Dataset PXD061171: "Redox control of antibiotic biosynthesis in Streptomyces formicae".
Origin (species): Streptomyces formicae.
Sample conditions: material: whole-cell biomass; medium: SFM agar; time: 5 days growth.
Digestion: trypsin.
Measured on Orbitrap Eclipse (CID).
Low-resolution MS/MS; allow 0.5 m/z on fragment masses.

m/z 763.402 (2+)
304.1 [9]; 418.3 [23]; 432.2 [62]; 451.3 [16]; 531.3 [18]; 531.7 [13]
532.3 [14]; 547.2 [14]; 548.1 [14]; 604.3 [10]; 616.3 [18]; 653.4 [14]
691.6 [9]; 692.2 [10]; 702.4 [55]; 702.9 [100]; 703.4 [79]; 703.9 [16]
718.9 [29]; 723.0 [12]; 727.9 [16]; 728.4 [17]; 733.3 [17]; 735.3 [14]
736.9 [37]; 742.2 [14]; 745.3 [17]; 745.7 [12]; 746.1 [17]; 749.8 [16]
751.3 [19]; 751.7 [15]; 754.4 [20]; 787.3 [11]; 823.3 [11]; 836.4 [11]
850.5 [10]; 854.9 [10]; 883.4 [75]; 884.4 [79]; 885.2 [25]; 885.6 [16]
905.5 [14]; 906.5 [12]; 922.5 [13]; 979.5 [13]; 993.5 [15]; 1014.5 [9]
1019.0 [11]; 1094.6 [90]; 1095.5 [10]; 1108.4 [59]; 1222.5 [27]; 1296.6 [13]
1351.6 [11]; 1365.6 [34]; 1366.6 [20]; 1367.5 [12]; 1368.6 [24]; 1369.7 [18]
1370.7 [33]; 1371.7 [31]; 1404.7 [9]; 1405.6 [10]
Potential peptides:
* [TMTpro]-LWVFEDGAER, 0.99
PTMs: a TMTpro tag on the N-terminus | Theoretical neutral mass: 1524.7897 Da | Explained intensity: 31% | Cleavages seen: 8 of 9 | Observed mass: 1524.789 Da | Order taken from the database: G7-A8
Marked peaks:
| m/z | ion |
|---|---|
| 1094.6 | b6 |
| 703.4 | b3 |
| 432.2 | y4 |
| 1108.4 | y9 |
| 1222.5 | b8 |
| 418.3 | b1 |
| 754.4 | parent-H2O++ |
| 547.2 | y5 |
| 922.5 | y8 |
| 979.5 | b5 |
| 1351.6 | b9 |
| 823.3 | y7 |
| 850.5 | b4 |
| 1095.5 | b6 isotope |
| 604.3 | b2 |
| 304.1 | y2 |